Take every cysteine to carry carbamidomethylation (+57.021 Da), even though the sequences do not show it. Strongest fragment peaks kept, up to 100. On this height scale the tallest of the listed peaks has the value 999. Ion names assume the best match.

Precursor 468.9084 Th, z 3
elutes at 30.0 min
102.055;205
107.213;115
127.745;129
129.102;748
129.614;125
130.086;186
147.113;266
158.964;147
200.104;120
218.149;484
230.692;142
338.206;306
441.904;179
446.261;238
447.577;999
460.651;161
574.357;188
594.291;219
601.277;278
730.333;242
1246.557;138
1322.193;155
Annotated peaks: 147.113 (y(1)), 218.149 (y(2)), 446.261 (y(4)), 574.357 (y(5)), 338.206 (y(6)²⁺), 601.277 (b(5)), 594.291 (b(10)²⁺), 129.102 (y(1)-H2O), 130.086 (y(1)-NH3), 447.577 (precursor-CH4SO³⁺), 102.055 (immonium E)
Assignment: ARPM(ox)EETKVEAK, 99%
Modified residues: oxidation on M4
Calculated monoisotopic mass: 1403.7079 Da
Intensity explained: 71%
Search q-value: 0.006
Observed mass: 1403.703 Da
Stretches of unproven order: A1-E5, V9-E10

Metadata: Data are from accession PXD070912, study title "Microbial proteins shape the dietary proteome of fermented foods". Bead-beating lysis in 5% SDS, S-Trap digestion with trypsin, 1 µg peptides on 75 cm PepMap C18 nanoLC, 140 min gradient, Orbitrap Exploris 480 DDA top-15. The sample: material: tempeh; extract: SDS lysate, S-Trap tryptic peptides. The proteins underwent trypsin digestion. The instrument was Orbitrap Exploris 480, and the fragmentation method was HCD.